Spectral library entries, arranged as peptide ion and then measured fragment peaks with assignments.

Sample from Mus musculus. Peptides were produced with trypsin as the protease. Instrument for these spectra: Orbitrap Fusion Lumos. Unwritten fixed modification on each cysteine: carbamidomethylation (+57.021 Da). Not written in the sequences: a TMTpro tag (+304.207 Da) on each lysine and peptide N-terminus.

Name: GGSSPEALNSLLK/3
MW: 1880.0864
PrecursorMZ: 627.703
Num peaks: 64
110.071 9
120.081 7
136.075 5
157.133 4
159.091 7
175.119 5
199.107 6 PE-CO internal
202.082 6 NS internal
212.103 4
227.102 22 PE internal
228.134 4 LN internal
230.170 15
270.143 4
297.155 7 LNS-H2O internal
298.139 12 PEA internal
305.214 13 whole tag
315.166 5 LNS internal
323.225 5
326.146 4
388.288 8
418.298 7
419.257 4 b2
451.320 100 y1
506.289 13 b3
508.341 20
521.213 4
535.305 6
557.300 5
564.404 74 y2
565.326 7 a4
575.310 33 b4-H2O
593.321 80 b4
619.374 7
637.384 20
647.368 11
672.363 20 b5-H2O
677.488 14 y3
678.446 4
690.374 9 b5
721.328 7
764.519 13 y4
783.395 4
791.421 9 a6
801.406 19 b6-H2O
819.415 71 b6
861.535 4 y5-NH3
862.457 8 a7
872.442 9 b7-H2O
878.562 7 y5
888.438 8
890.453 83 b7
932.499 10
990.489 4
999.469 18
1003.537 14 b8
1017.480 58
1088.554 11
1116.549 55
1186.600 4 b10-H2O
1204.612 5 b10
1229.632 5
1230.635 22
1372.725 4
1416.715 5
Estimated confidence: 99%

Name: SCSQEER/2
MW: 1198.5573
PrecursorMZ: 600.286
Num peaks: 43
112.087 1 imm. R-NH3
116.070 1
158.092 3 y1-NH3
175.119 15 y1
230.170 2
241.082 1
248.070 1
265.648 1
269.124 2
287.135 2 y2-NH3
304.161 14 y2
305.214 1 whole tag
376.128 1 CSQ internal
392.246 3 b1
398.167 1
433.204 1 y3
552.277 4 b2
561.263 1 y4
591.281 1 precursor-H2O++
611.314 1 a3
621.298 1 b3-H2O
639.309 3 b3
648.294 2 y5
656.335 1
739.372 2 a4
767.367 5 b4
808.324 2 y6
868.415 2 a5
895.357 2
896.409 5 b5
952.377 2
953.436 1
968.394 1
970.400 4
984.411 1
1009.404 3
1014.432 2
1022.408 3
1026.420 21
1039.428 23
1044.444 100
1069.430 9
1199.565 34 precursor
Estimated confidence: 99%